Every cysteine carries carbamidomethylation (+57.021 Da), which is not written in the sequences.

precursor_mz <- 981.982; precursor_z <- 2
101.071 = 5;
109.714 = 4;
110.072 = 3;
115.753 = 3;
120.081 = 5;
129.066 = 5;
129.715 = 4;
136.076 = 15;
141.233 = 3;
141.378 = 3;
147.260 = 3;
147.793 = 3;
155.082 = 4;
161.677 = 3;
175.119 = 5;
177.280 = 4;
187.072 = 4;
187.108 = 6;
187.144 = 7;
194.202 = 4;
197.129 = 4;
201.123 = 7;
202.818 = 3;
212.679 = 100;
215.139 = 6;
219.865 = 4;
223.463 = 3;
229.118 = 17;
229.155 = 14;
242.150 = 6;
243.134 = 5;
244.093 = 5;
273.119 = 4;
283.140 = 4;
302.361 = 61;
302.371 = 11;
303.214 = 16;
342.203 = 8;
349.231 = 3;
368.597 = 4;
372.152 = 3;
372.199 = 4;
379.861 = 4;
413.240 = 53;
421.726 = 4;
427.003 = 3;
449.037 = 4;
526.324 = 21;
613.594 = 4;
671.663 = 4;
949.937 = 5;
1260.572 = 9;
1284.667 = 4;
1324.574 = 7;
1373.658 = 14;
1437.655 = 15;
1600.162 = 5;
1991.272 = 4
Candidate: DIIAILGM[Oxidation]DELSEEDKR, probability 90%
Modified residues: oxidation on M8; Molecular formula: C82H139N21O32S; Bond coverage: 7 of 16; Source protein: ATP synthase subunit beta (atpD, Q5ZRA1); Protein positions: 371-387; Order taken from the database: D1-I2, G7-D15
Ions assigned: 175.119: y1 | 201.123: a2 | 229.118: b2 | 303.214: y2 | 342.203: b3 | 413.240: b4 | 526.324: b5 | 1260.572: y11-CH4SO | 1324.574: y11 | 1373.658: y12-CH4SO | 1437.655: y12

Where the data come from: The origin of the sample is Legionella pneumophila. Proteins were cut into peptides with trypsin. Fragmentation: HCD; instrument: Q Exactive.